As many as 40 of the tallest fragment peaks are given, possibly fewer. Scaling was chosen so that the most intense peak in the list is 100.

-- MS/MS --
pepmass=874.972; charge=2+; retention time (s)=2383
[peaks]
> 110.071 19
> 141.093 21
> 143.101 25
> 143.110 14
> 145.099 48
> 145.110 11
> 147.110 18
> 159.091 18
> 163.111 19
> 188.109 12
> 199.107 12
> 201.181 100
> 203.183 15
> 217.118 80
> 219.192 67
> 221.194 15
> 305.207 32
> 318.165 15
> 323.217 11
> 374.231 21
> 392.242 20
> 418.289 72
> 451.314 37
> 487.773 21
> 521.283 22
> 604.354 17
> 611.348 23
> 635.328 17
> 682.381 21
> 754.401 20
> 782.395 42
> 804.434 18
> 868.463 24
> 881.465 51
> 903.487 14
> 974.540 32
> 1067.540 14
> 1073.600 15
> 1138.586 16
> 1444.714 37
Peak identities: 451.314 = y1 +K(itraq8) | 611.348 = y2 +C(cam) | 682.381 = y3 +A | 868.463 = y4 +W | 392.242 = b1 +(itraq8)-S | 521.283 = b2 +E | 635.328 = b4 +GG | 782.395 = b5 +F | 881.465 = b6 +V | 1067.540 = b7 +W | 1138.586 = b8 +A | 754.401 = a5 | 159.091 = imm W
Proposed sequence: (itraq8)-SEGGFVWAC(cam)K(itraq8)
Estimated probability: 0.90
Modified residues: an iTRAQ 8-plex tag on the N-terminus, carbamidomethylation on C9 and an iTRAQ 8-plex tag on K10
Formula: C65[13C]14H121N19[15N]2O21S
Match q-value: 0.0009
Neutral mass: 1747.929 Da

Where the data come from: Sample origin: Penaeus vannamei. The sample: material: hepatopancreas; treatment: white spot syndrome virus infection; time: 12 h post infection. The protease used was trypsin. The experiment used Q Exactive HF as its mass spectrometer.